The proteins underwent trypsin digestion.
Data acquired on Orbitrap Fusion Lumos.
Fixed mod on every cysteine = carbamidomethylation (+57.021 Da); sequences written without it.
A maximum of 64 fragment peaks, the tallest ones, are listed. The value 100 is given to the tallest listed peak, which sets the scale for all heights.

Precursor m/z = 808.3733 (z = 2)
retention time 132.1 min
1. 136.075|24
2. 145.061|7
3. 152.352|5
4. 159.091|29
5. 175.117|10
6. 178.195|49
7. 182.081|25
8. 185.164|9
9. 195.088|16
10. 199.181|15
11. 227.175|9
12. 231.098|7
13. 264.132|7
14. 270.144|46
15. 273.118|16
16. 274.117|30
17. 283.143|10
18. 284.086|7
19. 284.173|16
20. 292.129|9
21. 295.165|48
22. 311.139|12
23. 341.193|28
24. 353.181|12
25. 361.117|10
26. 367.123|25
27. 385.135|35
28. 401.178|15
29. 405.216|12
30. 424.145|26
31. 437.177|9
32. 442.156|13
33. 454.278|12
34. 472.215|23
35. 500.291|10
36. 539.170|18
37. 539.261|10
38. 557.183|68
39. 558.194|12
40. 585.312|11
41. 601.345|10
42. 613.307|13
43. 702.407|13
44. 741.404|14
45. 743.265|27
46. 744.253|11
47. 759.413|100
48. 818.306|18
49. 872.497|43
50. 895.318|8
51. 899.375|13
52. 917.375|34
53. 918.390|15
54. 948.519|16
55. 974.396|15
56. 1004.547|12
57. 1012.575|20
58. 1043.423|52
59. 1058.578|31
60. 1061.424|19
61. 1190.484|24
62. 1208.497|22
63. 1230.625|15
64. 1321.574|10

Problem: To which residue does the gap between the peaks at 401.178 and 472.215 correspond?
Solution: A residue mass of 71.037, that of alanine (A), matches the observed gap of 71.037.

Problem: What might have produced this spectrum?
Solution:
* SGQQACEGVGSFLLY 99%

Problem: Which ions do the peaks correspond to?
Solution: 136.075 immonium Y; 145.061 b2; 182.081 y1; 273.118 b3; 274.117 int(GSF-H2O); 292.129 int(GSF); 295.165 y2; 361.117 int(ACE); 401.178 b4; 472.215 b5; 744.253 b7-NH3; 818.306 b8; 899.375 b9-H2O; 917.375 b9; 974.396 b10; 1043.423 b11-H2O; 1061.424 b11; 1190.484 b12-H2O; 1208.497 b12; 1321.574 b13

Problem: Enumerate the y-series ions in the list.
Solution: y1 and y2.